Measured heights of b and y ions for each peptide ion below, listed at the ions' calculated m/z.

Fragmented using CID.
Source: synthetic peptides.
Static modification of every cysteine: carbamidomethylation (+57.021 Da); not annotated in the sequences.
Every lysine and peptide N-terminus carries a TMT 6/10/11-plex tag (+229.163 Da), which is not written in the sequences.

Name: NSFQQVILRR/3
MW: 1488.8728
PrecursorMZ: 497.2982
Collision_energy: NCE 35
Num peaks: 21
175.12 29 y1+
279.20 4 y4++
328.73 5 y5++
331.22 6 y2+
344.21 5 b1+
392.76 8 y6++
431.25 29 b2+
444.30 21 y3+
456.79 8 y7++
530.32 2 y8++
557.39 30 y4+
573.84 11 y9++
578.31 46 b3+
656.46 14 y5+
658.39 100 b9++
706.37 26 b4+
784.52 3 y6+
834.43 17 b5+
933.50 10 b6+
1046.58 3 b7+
1159.67 2 b8+

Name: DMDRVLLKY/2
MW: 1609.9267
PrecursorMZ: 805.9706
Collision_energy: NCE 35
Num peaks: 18
345.20 4 b1+
476.24 1 b2+
510.84 39 y6++
539.34 9 y2+
568.36 2 y7++
591.26 25 b3+
633.88 100 y8++
652.42 9 y3+
715.43 70 b8++
747.37 5 b4+
765.51 13 y4+
846.43 2 b5+
864.58 10 y5+
959.52 3 b6+
1020.68 21 y6+
1072.60 6 b7+
1135.70 1 y7+
1266.74 4 y8+

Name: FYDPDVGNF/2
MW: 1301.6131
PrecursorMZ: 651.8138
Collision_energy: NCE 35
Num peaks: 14
280.13 9 y2+
337.15 22 y3+
377.24 3 b1+
436.22 14 y4+
540.30 12 b2+
551.25 2 y5+
655.33 17 b3+
752.38 2 b4+
763.33 4 y7+
867.41 67 b5+
926.39 2 y8+
966.48 100 b6+
1023.50 23 b7+
1137.54 10 b8+

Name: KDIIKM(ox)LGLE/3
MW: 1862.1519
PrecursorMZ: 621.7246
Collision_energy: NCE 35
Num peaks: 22
261.14 2 y2+
294.22 4 b1++
318.17 1 y3+
351.73 100 b2++
408.27 22 b3++
431.25 2 y4+
464.82 10 b4++
524.82 1 y7++
578.29 2 y5+
581.36 1 y8++
587.43 2 b1+
643.44 15 b5++
702.46 3 b2+
716.96 6 b6++
773.50 3 b7++
802.01 9 b8++
815.54 2 b3+
858.56 3 b9++
928.62 2 b4+
935.54 4 y6+
1048.63 4 y7+
1161.71 10 y8+

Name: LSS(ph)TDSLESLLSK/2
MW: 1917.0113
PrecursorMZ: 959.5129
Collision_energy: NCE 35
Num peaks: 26
343.25 11 b1+
376.28 20 y1+
430.29 11 b2+
463.31 34 y2+
576.39 20 y3+
610.85 1 y9++
689.48 19 y4+
698.33 4 b4+
744.87 2 y11++
776.51 55 y5+
788.39 3 y12++
813.36 45 b5+
900.39 4 b6+
905.55 39 y6+
1013.48 8 b7+
1018.63 15 y7+
1105.67 100 y8+
1142.52 20 b8+
1220.69 15 y9+
1229.55 3 b9+
1321.74 39 y10+
1342.63 1 b10+
1455.72 10 b11+
1488.74 6 y11+
1542.75 2 b12+
1575.77 5 y12+

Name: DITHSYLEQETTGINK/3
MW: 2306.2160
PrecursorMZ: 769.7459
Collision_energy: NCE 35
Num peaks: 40
345.20 8 b1+
348.70 2 b4++
376.28 17 y1+
392.21 6 b5++
431.76 1 y6++
458.28 2 b2+
473.75 20 b6++
490.32 78 y2+
530.29 17 b7++
559.33 6 b3+
560.31 4 y8++
594.81 40 b8++
603.40 33 y3+
624.84 6 y9++
658.84 60 b9++
660.42 75 y4+
681.38 5 y10++
696.39 9 b4+
723.36 100 b10++
761.47 28 y5+
762.91 1 y11++
773.88 6 b11++
783.42 5 b5+
806.42 46 y12++
824.41 28 b12++
852.92 44 b13++
862.52 36 y6+
909.46 99 b14++
925.48 1 y14++
946.48 6 b6+
966.48 34 b15++
982.02 3 y15++
991.56 13 y7+
1059.57 9 b7+
1119.62 8 y8+
1188.61 12 b8+
1248.66 6 y9+
1316.67 2 b9+
1361.75 1 y10+
1445.71 1 b10+

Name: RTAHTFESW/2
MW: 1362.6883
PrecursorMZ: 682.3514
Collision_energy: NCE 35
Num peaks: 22
205.10 2 y1+
292.13 5 y2+
348.21 5 b4++
386.27 5 b1+
398.73 7 b5++
421.17 1 y3+
472.27 25 b6++
487.32 2 b2+
489.72 1 y8++
536.79 100 b7++
558.36 14 b3+
568.24 2 y4+
580.31 46 b8++
669.29 6 y5+
695.42 10 b4+
796.46 3 b5+
806.35 5 y6+
877.38 3 y7+
943.53 6 b6+
978.43 2 y8+
1072.57 5 b7+
1159.61 1 b8+

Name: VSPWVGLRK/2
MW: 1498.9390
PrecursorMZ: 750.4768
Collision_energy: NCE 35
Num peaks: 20
329.24 40 b1+
376.28 53 y1+
401.28 1 y5++
416.27 44 b2+
513.32 1 b3+
532.38 5 y2+
542.85 24 y7++
562.84 22 b8++
586.36 33 y8++
645.46 5 y3+
699.40 22 b4+
702.48 37 y4+
798.47 20 b5+
801.55 15 y5+
855.49 8 b6+
968.58 9 b7+
987.63 10 y6+
1084.68 92 y7+
1124.68 34 b8+
1171.71 100 y8+

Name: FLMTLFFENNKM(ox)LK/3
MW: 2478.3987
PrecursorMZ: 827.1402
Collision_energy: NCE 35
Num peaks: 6
490.32 33 b2+
922.51 33 b11++
930.03 33 y11++
995.55 33 y12++
1052.09 67 y13++
1129.63 100 b7+

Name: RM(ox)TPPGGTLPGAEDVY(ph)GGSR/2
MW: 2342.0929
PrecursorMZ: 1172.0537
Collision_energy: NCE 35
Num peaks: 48
376.19 9 y4+
386.27 9 b1+
533.31 7 b2+
545.71 3 y10++
594.24 2 y11++
619.22 14 y5+
634.35 32 b3+
650.78 8 y12++
655.86 1 b11++
691.38 2 b12++
701.31 6 y13++
718.29 100 y6+
731.41 2 b4+
755.90 4 b13++
806.85 4 y16++
813.41 11 b14++
828.46 4 b5+
833.32 40 y7+
855.38 4 y17++
862.95 10 b15++
885.48 20 b6+
942.50 22 b7+
962.36 20 y8+
979.42 12 y19++
984.46 3 b16++
1012.97 4 b17++
1033.40 16 y9+
1041.48 4 b18++
1043.55 17 b8+
1085.00 17 b19++
1090.42 56 y10+
1156.63 61 b9+
1187.47 91 y11+
1253.69 5 b10+
1300.56 11 y12+
1310.71 8 b11+
1381.75 28 b12+
1401.60 6 y13+
1458.63 11 y14+
1510.79 25 b13+
1515.65 24 y15+
1612.70 55 y16+
1625.82 72 b14+
1709.75 34 y17+
1724.88 8 b15+
1810.80 4 y18+
1957.84 4 y19+
1967.91 6 b16+